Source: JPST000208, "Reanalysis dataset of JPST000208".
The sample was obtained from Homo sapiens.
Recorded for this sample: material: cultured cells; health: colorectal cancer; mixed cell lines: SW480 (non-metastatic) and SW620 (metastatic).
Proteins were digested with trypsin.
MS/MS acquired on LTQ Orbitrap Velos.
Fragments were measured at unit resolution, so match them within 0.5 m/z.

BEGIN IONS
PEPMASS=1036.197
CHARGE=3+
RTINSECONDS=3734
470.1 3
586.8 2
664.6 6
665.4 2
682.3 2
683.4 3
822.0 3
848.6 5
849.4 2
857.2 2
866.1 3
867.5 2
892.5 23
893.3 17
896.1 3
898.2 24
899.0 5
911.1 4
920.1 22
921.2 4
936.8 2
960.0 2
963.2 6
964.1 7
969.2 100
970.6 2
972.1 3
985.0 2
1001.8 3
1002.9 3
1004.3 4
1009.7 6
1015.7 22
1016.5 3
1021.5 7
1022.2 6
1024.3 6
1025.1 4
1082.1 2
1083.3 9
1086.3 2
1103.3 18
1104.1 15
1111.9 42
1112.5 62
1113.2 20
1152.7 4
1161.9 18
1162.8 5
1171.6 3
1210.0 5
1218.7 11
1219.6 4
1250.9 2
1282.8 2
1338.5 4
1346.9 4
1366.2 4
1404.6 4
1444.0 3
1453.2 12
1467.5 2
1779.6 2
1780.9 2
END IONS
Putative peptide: TTPDQELVPASEPVWERPWSVEEIRR - 0.90
Mods: none
Elemental formula: C138H212N38O44
Intensity explained: 34%
Backbone bonds with an ion: 10 of 25
Species: Homo sapiens
Measured neutral mass: 3105.569 Da
Order not shown by the fragments: P3-D4, E6-L7, P9-E12, W15-E16, P18-R26
Identified fragments: 683.4 = b13 2+ | 822.0 = y12 2+ | 867.5 = b8-NH3 | 892.5 = y22-H2O 3+ or y22-NH3 3+ | 898.2 = y22 3+ | 920.1 = y14 2+ | 1103.3 = y18-H2O 2+ | 1112.5 = y18 2+ | 1161.9 = y19 2+ | 1171.6 = y9 | 1282.8 = y21 2+ | 1346.9 = y22 2+ | 1453.2 = y24 2+ | 1779.6 = b16